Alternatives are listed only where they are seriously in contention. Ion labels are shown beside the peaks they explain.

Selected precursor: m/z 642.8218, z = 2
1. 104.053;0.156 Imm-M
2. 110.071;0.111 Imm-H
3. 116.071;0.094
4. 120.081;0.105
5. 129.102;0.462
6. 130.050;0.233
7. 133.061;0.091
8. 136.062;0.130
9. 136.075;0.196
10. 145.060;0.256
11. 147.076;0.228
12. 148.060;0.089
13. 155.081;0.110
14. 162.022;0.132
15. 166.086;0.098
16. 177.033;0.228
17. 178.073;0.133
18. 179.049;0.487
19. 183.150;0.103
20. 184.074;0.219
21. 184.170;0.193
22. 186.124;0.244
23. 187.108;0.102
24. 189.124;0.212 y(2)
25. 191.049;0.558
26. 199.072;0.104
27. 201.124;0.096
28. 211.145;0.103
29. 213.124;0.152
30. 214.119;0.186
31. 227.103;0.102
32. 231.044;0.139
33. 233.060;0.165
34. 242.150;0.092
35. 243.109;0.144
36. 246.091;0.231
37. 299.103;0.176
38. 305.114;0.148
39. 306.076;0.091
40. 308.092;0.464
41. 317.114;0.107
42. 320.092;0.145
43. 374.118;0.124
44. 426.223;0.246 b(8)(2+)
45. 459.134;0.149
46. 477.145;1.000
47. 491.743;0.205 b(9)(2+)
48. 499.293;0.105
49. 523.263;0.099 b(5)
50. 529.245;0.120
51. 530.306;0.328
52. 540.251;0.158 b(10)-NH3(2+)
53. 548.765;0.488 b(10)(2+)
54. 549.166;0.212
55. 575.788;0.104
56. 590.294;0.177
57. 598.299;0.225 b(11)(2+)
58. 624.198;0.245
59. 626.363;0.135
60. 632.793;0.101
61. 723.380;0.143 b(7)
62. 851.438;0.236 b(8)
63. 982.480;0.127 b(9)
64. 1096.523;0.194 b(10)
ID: AKDHASIQMNVA [near certain]
Intensity explained: 21% | Backbone bonds with an ion: 6 of 11 | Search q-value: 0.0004 | Precursor neutral mass: 1283.629 Da | Order not shown by the fragments: A1-A5, S6-I7

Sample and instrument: Derived from Mus musculus. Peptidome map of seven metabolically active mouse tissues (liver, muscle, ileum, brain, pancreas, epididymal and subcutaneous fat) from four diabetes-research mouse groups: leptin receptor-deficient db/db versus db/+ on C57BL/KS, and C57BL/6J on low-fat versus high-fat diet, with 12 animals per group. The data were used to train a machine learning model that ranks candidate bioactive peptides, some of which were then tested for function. The peptides were measured without protease digestion. Peptides were fragmented with HCD.